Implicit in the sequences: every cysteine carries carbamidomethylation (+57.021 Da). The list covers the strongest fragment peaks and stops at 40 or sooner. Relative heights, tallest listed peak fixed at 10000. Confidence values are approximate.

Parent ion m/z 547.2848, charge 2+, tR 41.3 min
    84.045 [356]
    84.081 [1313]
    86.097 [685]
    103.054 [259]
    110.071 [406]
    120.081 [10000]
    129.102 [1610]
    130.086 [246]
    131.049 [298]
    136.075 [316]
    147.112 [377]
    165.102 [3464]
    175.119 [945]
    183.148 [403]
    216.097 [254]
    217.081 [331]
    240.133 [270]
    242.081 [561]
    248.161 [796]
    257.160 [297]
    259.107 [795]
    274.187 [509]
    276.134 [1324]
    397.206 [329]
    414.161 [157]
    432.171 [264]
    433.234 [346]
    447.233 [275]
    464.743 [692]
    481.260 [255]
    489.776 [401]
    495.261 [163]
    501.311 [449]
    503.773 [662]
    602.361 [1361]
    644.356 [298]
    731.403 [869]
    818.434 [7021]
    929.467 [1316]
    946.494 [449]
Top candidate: FQSETNIVR, secure, 99%
PTMs: none; Molecular formula: C47H76N14O16; Calculated monoisotopic mass: 1092.5564 Da; Share of listed intensity explained: 68%; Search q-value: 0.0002; Species: Mytilus edulis; Measured neutral mass: 1092.555 Da
Peak identities: 84.05 imm(E-H2O); 86.10 imm(L/I); 120.08 imm(F); 175.12 y1; 216.10 QS internal; 217.08 SE internal; 257.16 y2-NH3; 259.11 b2-NH3; 274.19 y2; 276.13 b2; 432.17 SETN internal; 464.74 y8-H2O(2+); 501.31 y4; 602.36 y5; 731.40 y6; 818.43 y7; 929.47 y8-NH3; 946.49 y8

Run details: Species: Mytilus edulis. Sample details: material: digestive gland mitochondria; extract: phosphoprotein enrichment; treatment: hypoxia-reoxygenation (10 min anoxia, 15 min reoxygenation). Proteins were digested with trypsin. What were the spectra measured on? Q Exactive.